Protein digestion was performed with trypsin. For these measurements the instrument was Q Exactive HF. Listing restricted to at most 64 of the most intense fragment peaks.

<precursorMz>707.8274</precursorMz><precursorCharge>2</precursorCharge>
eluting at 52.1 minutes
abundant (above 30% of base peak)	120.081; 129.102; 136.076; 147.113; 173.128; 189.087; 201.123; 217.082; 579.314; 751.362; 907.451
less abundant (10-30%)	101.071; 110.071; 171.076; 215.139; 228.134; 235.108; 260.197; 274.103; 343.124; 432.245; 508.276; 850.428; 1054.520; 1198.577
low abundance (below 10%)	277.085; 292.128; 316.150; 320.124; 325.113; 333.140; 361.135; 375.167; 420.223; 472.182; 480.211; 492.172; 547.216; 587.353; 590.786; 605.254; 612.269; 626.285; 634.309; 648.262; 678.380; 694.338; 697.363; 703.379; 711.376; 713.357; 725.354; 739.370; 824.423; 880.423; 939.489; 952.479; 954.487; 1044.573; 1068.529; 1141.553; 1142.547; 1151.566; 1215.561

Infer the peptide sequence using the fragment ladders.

The neutral mass of the precursor (m/z 707.8274, 2+) is 1413.640 Da.

From a start of water plus a proton (19.018), the y ions read from the C-terminal end:
y1 147.113: +128.095 = K
y2 260.197: +113.084 = L/I
y4 432.245: +172.048 = possibly D + G
y5 579.314: +147.069 = F
y6 694.338: +115.024 = D
y7 751.362: +57.024 = G
y8 850.428: +99.066 = V
y9 907.451: +57.023 = G
y10 1054.520: +147.069 = F
y11 1141.553: +87.033 = S
y12 1198.577: +57.024 = G
Delta (MH+ - last y): 216.07 = possibly D + T, or E + S

b-ion series, N-terminus onward, starting at 1.007 (a proton):
b2 217.082: +216.075 = possibly D + T, or E + S
b3 274.103: +57.021 = G
b4 361.135: +87.032 = S

These steps get as far as <gap 216.075>GSFGVGDF<gap 172.048>LK, leaving the gaps open. Leu and Ile weigh the same, so both are written L.

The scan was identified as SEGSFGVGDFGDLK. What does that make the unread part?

- SE: calculated 216.075, observed 216.075
- GD: calculated 172.048, observed 172.048
Whole peptide: calculated 1413.641 Da, measured 1413.640.

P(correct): 99%
Peak labels:
120.08 F immonium
129.10 y1-H2O
147.11 y1
189.09 a2
217.08 b2
235.11 internal SF
260.20 y2
274.10 b3
292.13 internal GSF
320.12 internal GDF
333.14 a4
343.12 b4-H2O
361.14 b4
432.25 y4
547.22 b6-H2O
579.31 y5
590.79 y12-H2O(2+)
694.34 y6
751.36 y7
850.43 y8
907.45 y9
1054.52 y10
1141.55 y11
1198.58 y12
Looks chimeric with: TVM(+15.99)ENFVAFVDK [z=2] - b2 201.12, y4 508.28, y6 678.38, y8 939.49, y9 1068.53